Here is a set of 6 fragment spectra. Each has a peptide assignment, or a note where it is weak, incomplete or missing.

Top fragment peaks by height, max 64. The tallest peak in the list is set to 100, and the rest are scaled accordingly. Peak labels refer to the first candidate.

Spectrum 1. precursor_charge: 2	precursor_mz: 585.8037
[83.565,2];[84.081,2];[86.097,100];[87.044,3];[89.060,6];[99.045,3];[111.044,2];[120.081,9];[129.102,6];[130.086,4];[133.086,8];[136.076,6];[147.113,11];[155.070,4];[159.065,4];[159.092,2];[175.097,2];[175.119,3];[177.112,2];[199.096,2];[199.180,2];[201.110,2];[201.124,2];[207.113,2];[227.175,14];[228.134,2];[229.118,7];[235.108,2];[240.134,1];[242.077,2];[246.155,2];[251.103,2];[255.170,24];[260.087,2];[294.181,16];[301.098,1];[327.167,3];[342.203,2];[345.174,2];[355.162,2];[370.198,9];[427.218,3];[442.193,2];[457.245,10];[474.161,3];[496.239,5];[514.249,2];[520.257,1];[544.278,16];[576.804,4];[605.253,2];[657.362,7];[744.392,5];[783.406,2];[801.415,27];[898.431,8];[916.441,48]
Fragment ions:
m/z 147.113: y1 +K
m/z 294.181: y2 +F
m/z 457.245: y3 +Y
m/z 544.278: y4 +S
m/z 657.362: y5 +I
m/z 744.392: y6 +S
m/z 801.415: y7 +G
m/z 916.441: y8 +D
m/z 255.170: b2 +(+27.99)-LI
m/z 370.198: b3 +D
m/z 427.218: b4 +G
m/z 514.249: b5 +S
m/z 129.102: y1-H2O
m/z 130.086: y1-NH3
m/z 783.406: y7-H2O
m/z 898.431: y8-H2O
m/z 496.239: b5-H2O
m/z 227.175: a2
m/z 342.203: a3
m/z 576.804: p-H2O^2+
m/z 201.124: int(SI)
m/z 229.118: int(ID)
m/z 242.077: int(DGS-H2O)
m/z 251.103: int(SY)
m/z 260.087: int(DGS)
m/z 84.081: imm(K-NH3)
m/z 86.097: imm(L/I)
m/z 120.081: imm(F)
m/z 136.076: imm(Y)
Best match: (+27.99)-LIDGSISYFK (confidence 80%)

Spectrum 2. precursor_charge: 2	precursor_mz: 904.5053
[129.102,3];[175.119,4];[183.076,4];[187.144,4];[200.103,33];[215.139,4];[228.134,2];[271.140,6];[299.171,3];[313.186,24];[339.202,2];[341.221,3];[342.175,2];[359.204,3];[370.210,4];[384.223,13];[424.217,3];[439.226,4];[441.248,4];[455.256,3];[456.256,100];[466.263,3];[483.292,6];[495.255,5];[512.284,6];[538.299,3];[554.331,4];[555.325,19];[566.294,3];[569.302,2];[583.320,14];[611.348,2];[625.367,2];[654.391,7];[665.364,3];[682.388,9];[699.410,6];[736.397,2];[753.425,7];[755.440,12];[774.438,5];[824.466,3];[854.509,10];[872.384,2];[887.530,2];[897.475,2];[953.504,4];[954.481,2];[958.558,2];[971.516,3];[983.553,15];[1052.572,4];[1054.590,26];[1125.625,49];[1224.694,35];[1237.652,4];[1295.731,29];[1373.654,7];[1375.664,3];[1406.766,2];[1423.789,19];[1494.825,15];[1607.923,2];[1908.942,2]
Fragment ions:
m/z 175.119: y1 +R
m/z 359.204: y3 +PS
m/z 456.256: y4 +P
m/z 555.325: y5 +V
m/z 654.391: y6 +V
m/z 755.440: y7 +T
m/z 854.509: y8 +V
m/z 983.553: y9 +E
m/z 1054.590: y10 +A
m/z 1125.625: y11 +A
m/z 1224.694: y12 +V
m/z 1295.731: y13 +A
m/z 1423.789: y14 +Q
m/z 1494.825: y15 +A
m/z 1607.923: y16 +I
m/z 200.103: b2 +AQ
m/z 313.186: b3 +I
m/z 384.223: b4 +A
m/z 512.284: b5 +Q
m/z 583.320: b6 +A
m/z 682.388: b7 +V
m/z 753.425: b8 +A
m/z 824.466: b9 +A
m/z 953.504: b10 +E
m/z 1052.572: b11 +V
m/z 342.175: y3-NH3
m/z 439.226: y4-NH3
m/z 538.299: y5-NH3
m/z 1406.766: y14-NH3
m/z 183.076: b2-NH3
m/z 495.255: b5-NH3
m/z 566.294: b6-NH3
m/z 665.364: b7-NH3
m/z 736.397: b8-NH3
m/z 271.140: int(AQA)
m/z 299.171: int(QAV)
m/z 370.210: int(AQAV)
m/z 441.248: int(QIAQ)
Best match: AQIAQAVAAEVTVVPPSR at M+1 (confidence 99%)

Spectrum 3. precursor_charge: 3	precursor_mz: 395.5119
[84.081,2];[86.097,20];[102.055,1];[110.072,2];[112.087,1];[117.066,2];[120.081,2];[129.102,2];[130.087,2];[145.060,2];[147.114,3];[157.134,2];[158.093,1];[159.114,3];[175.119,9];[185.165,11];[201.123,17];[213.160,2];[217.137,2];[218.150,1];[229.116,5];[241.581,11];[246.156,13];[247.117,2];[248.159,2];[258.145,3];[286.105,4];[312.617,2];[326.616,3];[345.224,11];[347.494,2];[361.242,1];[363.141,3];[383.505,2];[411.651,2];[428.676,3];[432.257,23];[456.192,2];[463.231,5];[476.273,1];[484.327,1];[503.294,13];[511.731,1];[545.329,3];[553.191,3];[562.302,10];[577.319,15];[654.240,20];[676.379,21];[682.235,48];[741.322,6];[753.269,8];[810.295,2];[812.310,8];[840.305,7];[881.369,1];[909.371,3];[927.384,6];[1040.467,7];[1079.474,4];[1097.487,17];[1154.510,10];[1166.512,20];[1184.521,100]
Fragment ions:
m/z 175.119: y1 +R
m/z 246.156: y2 +A
m/z 345.224: y3 +V
m/z 432.257: y4 +S
m/z 503.294: y5 +A
m/z 428.676: y8^2+ +D(+37.95)AE
m/z 927.384: y9 +A
m/z 1040.467: y10 +L
m/z 347.494: y10^3+
m/z 1097.487: y11 +G
m/z 145.060: b2 +SG
m/z 258.145: b3 +L
m/z 553.191: b6 +AD(+37.95)A
m/z 682.235: b7 +E
m/z 753.269: b8 +A
m/z 840.305: b9 +S
m/z 158.093: y1-NH3
m/z 909.371: y9-H2O
m/z 511.731: y10-H2O^2+
m/z 1079.474: y11-H2O
m/z 117.066: a2
m/z 654.240: a7
m/z 812.310: a9
m/z 1184.521: p
m/z 86.097: imm(L/I)
m/z 102.055: imm(E)
m/z 112.087: imm(R-NH3)
Best match: SGLADAEASVAR with a calcium ion in place of two protons (+37.947 Da); the site is not settled (confidence 90%)

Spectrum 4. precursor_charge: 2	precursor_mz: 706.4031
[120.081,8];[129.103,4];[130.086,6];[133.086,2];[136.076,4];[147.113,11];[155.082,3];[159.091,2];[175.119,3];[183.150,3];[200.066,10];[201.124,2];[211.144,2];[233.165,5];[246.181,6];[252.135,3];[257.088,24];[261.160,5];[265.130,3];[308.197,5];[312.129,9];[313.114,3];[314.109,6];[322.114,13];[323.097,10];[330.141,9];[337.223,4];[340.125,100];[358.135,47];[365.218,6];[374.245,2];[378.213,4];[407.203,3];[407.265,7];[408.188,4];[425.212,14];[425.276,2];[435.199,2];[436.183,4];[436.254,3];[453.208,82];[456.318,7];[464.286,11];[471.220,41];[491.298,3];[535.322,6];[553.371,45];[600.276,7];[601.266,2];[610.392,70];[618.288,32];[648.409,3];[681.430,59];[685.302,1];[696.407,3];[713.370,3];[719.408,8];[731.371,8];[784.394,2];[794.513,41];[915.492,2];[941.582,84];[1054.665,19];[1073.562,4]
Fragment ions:
m/z 147.113: y1 +K
m/z 246.181: y2 +V
m/z 456.318: y4 +PL
m/z 553.371: y5 +P
m/z 610.392: y6 +G
m/z 681.430: y7 +A
m/z 794.513: y8 +L
m/z 941.582: y9 +F
m/z 1054.665: y10 +I
m/z 200.066: b2 +(+27.99)-GN
m/z 257.088: b3 +G
m/z 358.135: b4 +T
m/z 471.220: b5 +I
m/z 618.288: b6 +F
m/z 731.371: b7 +L
m/z 129.103: y1-H2O
m/z 130.086: y1-NH3
m/z 340.125: b4-H2O
m/z 453.208: b5-H2O
m/z 600.276: b6-H2O
m/z 601.266: b6-NH3
m/z 784.394: b8-H2O
m/z 330.141: a4
m/z 155.082: int(GP)
m/z 183.150: int(PL-CO)
m/z 211.144: int(PL)
m/z 233.165: int(IF-CO)
m/z 252.135: int(GPP)
m/z 261.160: int(IF)
m/z 308.197: int(PPL)
m/z 365.218: int(GPPL)
m/z 374.245: int(IFL)
m/z 407.265: int(PPLV)
m/z 120.081: imm(F)
Best match: (+27.99)-GNGTIFLAGPPLVK (confidence 90%)

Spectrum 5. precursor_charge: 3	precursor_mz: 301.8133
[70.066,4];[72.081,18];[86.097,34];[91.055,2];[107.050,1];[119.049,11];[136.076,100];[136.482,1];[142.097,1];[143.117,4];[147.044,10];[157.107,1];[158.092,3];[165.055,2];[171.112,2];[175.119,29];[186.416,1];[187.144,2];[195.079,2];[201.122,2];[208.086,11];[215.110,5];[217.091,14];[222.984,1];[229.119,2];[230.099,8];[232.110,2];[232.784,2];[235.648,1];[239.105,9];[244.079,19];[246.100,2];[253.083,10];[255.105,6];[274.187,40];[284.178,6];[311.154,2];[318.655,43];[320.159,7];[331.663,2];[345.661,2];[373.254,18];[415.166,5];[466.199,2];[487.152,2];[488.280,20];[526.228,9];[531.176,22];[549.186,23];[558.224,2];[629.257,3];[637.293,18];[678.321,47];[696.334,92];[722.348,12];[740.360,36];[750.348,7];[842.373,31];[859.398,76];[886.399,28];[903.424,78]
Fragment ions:
m/z 175.119: y1 +R
m/z 274.187: y2 +V
m/z 373.254: y3 +V
m/z 526.228: y4 +D(+37.95)
m/z 320.159: y5^2+ +I
m/z 740.360: y6 +T
m/z 531.176: b4
m/z 157.107: y1-H2O
m/z 158.092: y1-NH3
m/z 255.105: y4-NH3^2+
m/z 311.154: y5-H2O^2+
m/z 722.348: y6-H2O
m/z 903.424: p
m/z 72.081: imm(V)
m/z 86.097: imm(L/I)
m/z 136.076: imm(Y)
Best match: YTIDVVR + a calcium ion in place of two protons (+37.947 Da) (site open) (confidence 90%)

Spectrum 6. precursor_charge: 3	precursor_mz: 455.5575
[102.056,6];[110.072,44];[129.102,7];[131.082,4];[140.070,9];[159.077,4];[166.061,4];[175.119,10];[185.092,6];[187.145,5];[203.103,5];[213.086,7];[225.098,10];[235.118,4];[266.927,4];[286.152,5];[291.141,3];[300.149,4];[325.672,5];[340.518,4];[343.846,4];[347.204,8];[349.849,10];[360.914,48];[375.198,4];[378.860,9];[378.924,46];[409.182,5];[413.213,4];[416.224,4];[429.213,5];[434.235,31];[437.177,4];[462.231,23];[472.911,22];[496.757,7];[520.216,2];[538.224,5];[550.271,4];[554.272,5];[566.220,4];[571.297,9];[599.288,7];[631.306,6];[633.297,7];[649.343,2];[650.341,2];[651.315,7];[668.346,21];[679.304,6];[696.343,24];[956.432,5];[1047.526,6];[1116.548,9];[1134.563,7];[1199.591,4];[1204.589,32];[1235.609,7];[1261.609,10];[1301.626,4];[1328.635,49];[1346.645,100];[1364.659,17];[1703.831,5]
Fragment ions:
m/z 175.119: y1 +R
m/z 347.204: y3 +AT
m/z 434.235: y4 +S
m/z 571.297: y5 +H
m/z 286.152: y5^2+
m/z 668.346: y6 +P
m/z 1047.526: y9 +HT(+27.99)L
m/z 349.849: y9^3+
m/z 1134.563: y10 +S
m/z 378.860: y10^3+
m/z 1235.609: y11 +T
m/z 416.224: y4-H2O
m/z 554.272: y5-NH3
m/z 650.341: y6-H2O
m/z 651.315: y6-NH3
m/z 325.672: y6-H2O^2+
m/z 1116.548: y10-H2O
m/z 213.086: b2-H2O
m/z 437.177: b4-H2O
m/z 566.220: b5-H2O
m/z 679.304: b6-H2O
m/z 102.056: a1
m/z 203.103: a2
m/z 1364.659: p
m/z 110.072: imm(H)
Best match: ETSHT(+27.99)LPHSATR (confidence 85%)

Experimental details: The material is from Arabidopsis thaliana. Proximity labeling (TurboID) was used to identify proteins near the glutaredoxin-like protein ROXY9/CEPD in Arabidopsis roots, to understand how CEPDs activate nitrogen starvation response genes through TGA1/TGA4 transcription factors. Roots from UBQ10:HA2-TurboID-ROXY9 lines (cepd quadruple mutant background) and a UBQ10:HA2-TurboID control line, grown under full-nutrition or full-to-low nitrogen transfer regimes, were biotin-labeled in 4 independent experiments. Digest: trypsin. Data were collected on Q Exactive HF. The peak lists were processed by MaxQuant, which moves fragments of known charge to their 1+ m/z.